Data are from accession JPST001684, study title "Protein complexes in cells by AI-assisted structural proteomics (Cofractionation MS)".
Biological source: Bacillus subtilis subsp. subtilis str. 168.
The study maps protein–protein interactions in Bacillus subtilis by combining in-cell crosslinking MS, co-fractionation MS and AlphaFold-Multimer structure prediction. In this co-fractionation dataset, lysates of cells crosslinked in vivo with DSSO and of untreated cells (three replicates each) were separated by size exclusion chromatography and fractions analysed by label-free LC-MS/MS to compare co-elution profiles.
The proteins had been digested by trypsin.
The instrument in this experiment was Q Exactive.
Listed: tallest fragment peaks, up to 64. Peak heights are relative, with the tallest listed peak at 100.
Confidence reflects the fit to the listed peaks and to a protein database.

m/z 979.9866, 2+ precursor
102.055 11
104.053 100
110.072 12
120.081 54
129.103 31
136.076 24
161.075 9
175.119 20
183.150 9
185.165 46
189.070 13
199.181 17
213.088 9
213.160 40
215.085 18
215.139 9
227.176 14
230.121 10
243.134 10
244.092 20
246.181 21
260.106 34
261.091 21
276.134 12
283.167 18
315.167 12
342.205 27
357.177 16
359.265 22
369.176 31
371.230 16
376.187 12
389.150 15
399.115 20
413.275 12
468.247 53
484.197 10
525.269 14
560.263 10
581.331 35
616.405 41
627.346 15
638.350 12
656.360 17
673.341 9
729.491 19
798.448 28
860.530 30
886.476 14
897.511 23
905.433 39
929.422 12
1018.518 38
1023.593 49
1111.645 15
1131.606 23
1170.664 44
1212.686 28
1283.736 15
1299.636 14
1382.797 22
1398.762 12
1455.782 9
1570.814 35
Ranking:
#1 AGMEN[Deamidated]GDLFYMLGTVLVK, near certain
Mods: deamidation on N5
Chemical formula: C88H139N19O27S2
Precursor mass error: +2.9 ppm
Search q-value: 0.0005
Observed mass: 1957.959 Da
Residues whose order the peaks leave open: A1-M3, G13-V15, V17-K18
Assigned peaks:
102.055  imm(E)
104.053  imm(M)
120.081  imm(F)
129.103  y1-H2O
136.076  imm(Y)
246.181  y2
260.106  b3
359.265  y3
371.230  int. LGTV
376.187  int. DLF
389.150  b4
413.275  int. TVLV
616.405  y6
729.491  y7
860.530  y8
1023.593  y9
1170.664  y10
1283.736  y11
1398.762  y12
1455.782  y13
1570.814  y14